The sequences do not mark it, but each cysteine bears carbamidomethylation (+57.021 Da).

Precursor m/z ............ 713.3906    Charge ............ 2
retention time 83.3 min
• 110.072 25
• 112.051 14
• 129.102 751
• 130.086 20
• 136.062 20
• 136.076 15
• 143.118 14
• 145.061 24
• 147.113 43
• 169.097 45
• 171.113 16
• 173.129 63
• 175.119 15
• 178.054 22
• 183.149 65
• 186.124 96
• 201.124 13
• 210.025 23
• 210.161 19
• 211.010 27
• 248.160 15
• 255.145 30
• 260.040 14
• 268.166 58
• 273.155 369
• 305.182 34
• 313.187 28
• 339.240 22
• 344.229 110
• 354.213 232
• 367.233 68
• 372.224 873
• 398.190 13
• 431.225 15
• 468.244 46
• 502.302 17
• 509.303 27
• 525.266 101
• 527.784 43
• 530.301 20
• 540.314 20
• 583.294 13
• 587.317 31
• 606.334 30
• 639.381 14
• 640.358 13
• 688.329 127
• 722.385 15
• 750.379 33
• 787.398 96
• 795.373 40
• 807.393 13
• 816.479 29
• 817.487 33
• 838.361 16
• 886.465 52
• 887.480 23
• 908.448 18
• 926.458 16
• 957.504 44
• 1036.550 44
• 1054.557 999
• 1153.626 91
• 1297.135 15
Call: SGKVPAVVYGYGTK (confidence 0.99)
Modifications: none | Monoisotopic mass: 1424.7664 Da | Precursor error: +0.2 ppm | Share of listed intensity explained: 85% | Protein's organism: Staphylococcus aureus | Order not fixed by the main ion series: S1-G2
Marked peaks:
m/z 129.10: y1-H2O
m/z 130.09: y1-NH3
m/z 136.08: Imm-Y
m/z 143.12: AV-CO internal
m/z 145.06: b2
m/z 147.11: y1
m/z 169.10: PA internal
m/z 171.11: AV internal
m/z 186.12: GK internal
m/z 248.16: y2
m/z 255.15: b3-H2O
m/z 268.17: VPA internal
m/z 273.16: b3
m/z 305.18: y3
m/z 344.23: a4
m/z 354.21: b4-H2O
m/z 367.23: VPAV internal
m/z 372.22: b4
m/z 468.24: y4
m/z 525.27: y5
m/z 527.78: y10^2+
m/z 540.31: b6
m/z 587.32: PAVVYG internal
m/z 639.38: b7
m/z 688.33: y6
m/z 787.40: y7
m/z 886.47: y8
m/z 957.50: y9
m/z 1036.55: y10-H2O
m/z 1054.56: y10
m/z 1153.63: y11

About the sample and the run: The sample is from Staphylococcus aureus. Sample details: material: cytoplasmic proteins; method: label-free nanoLC-MS/MS. The digest was prepared with trypsin.